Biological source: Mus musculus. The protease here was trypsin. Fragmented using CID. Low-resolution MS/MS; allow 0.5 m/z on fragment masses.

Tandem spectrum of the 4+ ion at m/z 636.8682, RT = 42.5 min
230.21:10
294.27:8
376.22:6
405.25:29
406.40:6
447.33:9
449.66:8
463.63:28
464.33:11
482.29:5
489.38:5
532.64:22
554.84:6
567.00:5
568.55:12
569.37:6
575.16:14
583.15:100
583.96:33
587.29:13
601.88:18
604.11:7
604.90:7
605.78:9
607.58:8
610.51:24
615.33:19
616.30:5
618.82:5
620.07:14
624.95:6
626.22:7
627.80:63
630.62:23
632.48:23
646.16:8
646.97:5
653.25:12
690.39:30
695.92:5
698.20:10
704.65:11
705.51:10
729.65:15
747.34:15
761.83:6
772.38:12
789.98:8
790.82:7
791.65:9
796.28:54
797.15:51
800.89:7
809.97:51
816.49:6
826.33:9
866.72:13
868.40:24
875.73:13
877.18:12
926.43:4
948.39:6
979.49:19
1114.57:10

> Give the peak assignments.
y2+: 532.64
y7++: 583.15
y10++: 761.83
b8++: 690.39
y4-H2O+: 791.65
y11++ or y4+: 809.97

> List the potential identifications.
(+229.16)-K(+229.16)PQNPIQDNLENYRK(+229.16) (confidence 0.99)

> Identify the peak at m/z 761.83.
The ion y10++ accounts for m/z 761.83: the last 10 residues (IQDNLENYRK), charge 2+.

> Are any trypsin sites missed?
1, after R14.